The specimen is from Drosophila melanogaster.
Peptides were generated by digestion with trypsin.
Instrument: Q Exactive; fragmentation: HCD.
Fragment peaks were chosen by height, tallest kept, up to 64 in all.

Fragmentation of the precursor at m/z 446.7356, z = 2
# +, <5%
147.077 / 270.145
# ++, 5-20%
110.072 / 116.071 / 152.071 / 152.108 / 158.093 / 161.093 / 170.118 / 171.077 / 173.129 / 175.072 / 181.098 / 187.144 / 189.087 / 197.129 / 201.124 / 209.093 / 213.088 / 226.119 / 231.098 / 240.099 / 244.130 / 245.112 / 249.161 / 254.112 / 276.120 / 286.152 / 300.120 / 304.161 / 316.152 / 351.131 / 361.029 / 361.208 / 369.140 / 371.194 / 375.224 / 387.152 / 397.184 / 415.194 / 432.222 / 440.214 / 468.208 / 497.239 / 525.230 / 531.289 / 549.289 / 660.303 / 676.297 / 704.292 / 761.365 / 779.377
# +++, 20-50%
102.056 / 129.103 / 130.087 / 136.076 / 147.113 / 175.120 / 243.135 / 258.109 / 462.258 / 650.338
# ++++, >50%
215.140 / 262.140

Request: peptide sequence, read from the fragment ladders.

The 2+ precursor at m/z 446.7356 corresponds to a neutral mass of 891.457 Da.

Starting from water plus a proton (19.018), the y series reads from the C-terminus:
y1 147.113: +128.095 = K
y2 262.140: +115.027 = D
y3 375.224: +113.084 = L/I
y4 462.258: +87.034 = S
y5 549.289: +87.031 = S
y6 650.338: +101.049 = T
y7 779.377: +129.039 = E
Between the last y ion and the whole peptide (MH+): 113.09 = L/I

Result: LETSSIDK, 891.455 Da (calculated). Telling L from I takes more than these masses.

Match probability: 0.99
Matched peaks:
102.056	imm. E
129.103	y1-H2O
130.087	y1-NH3
147.077	SS-CO internal
147.113	y1
161.093	TS-CO internal
171.077	TS-H2O internal
173.129	SI-CO internal
175.072	SS internal
189.087	TS internal
201.124	SI internal
213.088	ET-H2O internal
215.140	a2
231.098	ET internal
243.135	b2
244.130	y2-H2O
245.112	y2-NH3
258.109	TSS-H2O internal
262.140	y2
276.120	TSS internal
316.152	SID internal
375.224	y3
462.258	y4
549.289	y5
650.338	y6
761.365	y7-H2O
779.377	y7